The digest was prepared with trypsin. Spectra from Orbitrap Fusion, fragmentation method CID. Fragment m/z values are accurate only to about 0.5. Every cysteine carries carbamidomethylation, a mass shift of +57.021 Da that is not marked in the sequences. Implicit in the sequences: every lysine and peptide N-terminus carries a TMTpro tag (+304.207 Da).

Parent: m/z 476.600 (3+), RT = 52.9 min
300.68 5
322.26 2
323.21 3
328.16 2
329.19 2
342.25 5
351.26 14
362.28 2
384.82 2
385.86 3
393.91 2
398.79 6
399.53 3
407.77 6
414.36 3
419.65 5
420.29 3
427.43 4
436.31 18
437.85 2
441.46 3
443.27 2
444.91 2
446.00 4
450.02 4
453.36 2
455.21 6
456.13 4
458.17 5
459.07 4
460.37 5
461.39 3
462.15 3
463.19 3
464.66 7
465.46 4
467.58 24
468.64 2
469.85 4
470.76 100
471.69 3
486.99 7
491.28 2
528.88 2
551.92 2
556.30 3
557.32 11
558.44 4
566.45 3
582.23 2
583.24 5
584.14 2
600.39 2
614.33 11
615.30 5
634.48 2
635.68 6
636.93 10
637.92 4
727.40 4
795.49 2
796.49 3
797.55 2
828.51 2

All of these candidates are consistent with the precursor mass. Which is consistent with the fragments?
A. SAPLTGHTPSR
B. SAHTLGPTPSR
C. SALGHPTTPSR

Choice B (SAHTLGPTPSR). Ion matches (b and y): 4 for A, 13 for B and 6 for C.

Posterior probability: 99%
Fragment annotation: b4++ at 351.26, b6++ at 436.31, y4+ at 460.37, precursor-H2O+++ at 470.76, y5+ at 557.32, y5+ M+1 at 558.44, b3+ at 600.39, y6+ at 614.33, y6+ M+1 at 615.30, y7+ at 727.40